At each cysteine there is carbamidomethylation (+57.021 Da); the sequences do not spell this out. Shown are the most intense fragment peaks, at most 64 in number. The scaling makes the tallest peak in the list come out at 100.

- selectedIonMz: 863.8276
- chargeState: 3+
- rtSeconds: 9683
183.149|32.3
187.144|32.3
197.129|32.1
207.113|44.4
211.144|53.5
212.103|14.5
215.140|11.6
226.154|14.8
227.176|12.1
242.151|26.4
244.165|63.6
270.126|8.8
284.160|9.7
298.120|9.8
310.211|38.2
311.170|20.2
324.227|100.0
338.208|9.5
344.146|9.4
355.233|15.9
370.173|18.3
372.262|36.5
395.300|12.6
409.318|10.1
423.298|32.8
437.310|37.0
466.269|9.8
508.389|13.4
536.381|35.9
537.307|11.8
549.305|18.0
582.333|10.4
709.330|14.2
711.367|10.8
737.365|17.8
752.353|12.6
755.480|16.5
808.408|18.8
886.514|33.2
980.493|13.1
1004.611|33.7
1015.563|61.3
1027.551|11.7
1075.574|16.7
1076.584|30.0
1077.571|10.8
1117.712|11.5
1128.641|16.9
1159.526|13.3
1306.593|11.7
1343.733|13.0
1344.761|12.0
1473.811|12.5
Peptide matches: {"VPLLLPNVSALESQIEMGNIVKPK": 0.99}
Mods: none | Elemental formula: C117H201N29O34S | Calculated monoisotopic mass: 2588.4611 Da | Bonds covered: 13 of 23 | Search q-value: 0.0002 | From protein: Reticulon-4 (Rtn4, Q99P72) | Protein positions: 918-941 | Species: Mus musculus
Marked peaks: 197.129 -> b2, 226.154 -> y2-H2O, 244.165 -> y2, 310.211 -> b3, 311.170 -> PNV internal, 324.227 -> PLL internal, 355.233 -> y3-NH3, 372.262 -> y3, 395.300 -> a4, 423.298 -> b4, 437.310 -> PLLL internal, 508.389 -> a5, 536.381 -> b5, 755.480 -> y7, 886.514 -> y8, 1004.611 -> b10, 1015.563 -> y9, 1027.551 -> y19++, 1075.574 -> y20-NH3++, 1117.712 -> b11, 1128.641 -> y10, 1343.733 -> y12

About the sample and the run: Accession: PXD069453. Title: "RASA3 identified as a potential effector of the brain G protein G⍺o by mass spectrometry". The sample derives from Mus musculus. Sample details: material: whole brain lysate immunoprecipitate; treatment: anti-Gαo IP, GTPγS; dose: 100 µM nucleotide; extract: gel plug in-gel tryptic digest. Protease for the digest: trypsin. Which instrument? Q Exactive Plus.